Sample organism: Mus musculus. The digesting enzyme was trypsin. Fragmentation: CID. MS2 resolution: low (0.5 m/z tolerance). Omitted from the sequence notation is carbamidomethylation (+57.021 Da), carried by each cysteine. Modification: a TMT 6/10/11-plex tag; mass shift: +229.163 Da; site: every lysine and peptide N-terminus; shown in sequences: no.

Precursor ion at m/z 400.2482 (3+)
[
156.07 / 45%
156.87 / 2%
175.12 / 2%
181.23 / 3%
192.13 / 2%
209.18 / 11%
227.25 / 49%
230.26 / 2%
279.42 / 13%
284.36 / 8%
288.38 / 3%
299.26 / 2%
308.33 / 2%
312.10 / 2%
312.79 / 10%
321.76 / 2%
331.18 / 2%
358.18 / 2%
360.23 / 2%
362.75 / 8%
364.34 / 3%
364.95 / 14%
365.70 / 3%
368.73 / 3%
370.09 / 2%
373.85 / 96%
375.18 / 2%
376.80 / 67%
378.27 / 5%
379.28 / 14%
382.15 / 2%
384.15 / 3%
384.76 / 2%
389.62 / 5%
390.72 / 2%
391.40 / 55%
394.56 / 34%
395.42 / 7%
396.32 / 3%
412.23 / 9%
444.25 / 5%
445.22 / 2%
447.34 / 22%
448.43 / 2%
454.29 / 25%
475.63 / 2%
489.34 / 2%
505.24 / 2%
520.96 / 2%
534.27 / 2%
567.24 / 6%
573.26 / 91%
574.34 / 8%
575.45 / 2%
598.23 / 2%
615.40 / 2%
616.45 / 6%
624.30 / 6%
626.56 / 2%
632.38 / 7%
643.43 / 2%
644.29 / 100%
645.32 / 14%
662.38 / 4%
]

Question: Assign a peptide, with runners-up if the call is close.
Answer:
#1 SHLGQAK [probable, 90%]

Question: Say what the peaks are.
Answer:
376.80,b5^2+
394.56,precursor-H2O^3+
454.29,b2
447.34,y2
312.79,b4^2+
412.23,b6^2+
284.36,b3^2+
632.38,y4
624.30,b4
567.24,b3
448.43,y2 13C

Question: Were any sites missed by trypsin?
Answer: Count: 0.

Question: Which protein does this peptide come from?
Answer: Thyroid hormone receptor interactor 12 (Trip12, A0A087WP92), residues 34 to 40.

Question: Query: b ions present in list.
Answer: b2, b3, b4, b5 and b6.